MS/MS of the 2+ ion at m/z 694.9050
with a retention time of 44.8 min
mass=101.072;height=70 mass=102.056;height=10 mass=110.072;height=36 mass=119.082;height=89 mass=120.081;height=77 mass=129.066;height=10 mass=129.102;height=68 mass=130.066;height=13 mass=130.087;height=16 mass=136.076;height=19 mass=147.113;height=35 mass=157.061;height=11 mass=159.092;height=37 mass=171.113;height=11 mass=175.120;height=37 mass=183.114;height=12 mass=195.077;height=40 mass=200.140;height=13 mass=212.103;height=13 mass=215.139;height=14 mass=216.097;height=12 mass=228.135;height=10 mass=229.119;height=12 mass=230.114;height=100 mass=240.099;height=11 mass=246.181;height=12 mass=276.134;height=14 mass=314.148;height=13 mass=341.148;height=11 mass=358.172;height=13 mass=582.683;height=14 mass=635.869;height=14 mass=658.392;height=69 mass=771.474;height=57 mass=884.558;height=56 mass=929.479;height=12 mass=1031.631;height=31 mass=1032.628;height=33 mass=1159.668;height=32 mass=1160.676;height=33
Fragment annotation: b2+ = 230.114, immonium F = 120.081, immonium Q = 101.072, y6+ = 658.392, y1-H2O+ = 129.102, y7+ = 771.474, y8+ = 884.558, y1+ = 147.113, y9+ iso1 = 1032.628, y10+ iso1 = 1160.676, y10+ = 1159.668, y9+ = 1031.631, y1-NH3+ = 130.087, y11-NH3++ = 635.869, internal-QF = 276.134, b3+ = 358.172, internal-QV-CO = 200.140, b2-H2O+ = 212.103, internal-ANQ = 314.148, y2+ = 246.181, b3-NH3+ = 341.148, internal-QV = 228.135
Best candidate: TQQFLLANQVVK
Confidence: 99%
Formula: C63H105N17O18; Calculated monoisotopic mass: 1387.7823 Da; Matched intensity: 66%; Cleavages seen: 7 of 11; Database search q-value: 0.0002; Source protein: T-complex protein 1 subunit epsilon (cct5, Q54TD3); Taxon: Dictyostelium discoideum; Order taken from the database: T1-Q2, A7-V10

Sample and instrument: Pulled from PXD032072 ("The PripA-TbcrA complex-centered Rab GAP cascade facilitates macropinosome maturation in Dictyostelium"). Sample species: Dictyostelium discoideum. Proteolytic enzyme: trypsin. Tandem mass spectra were obtained on Q Exactive by means of HCD fragmentation.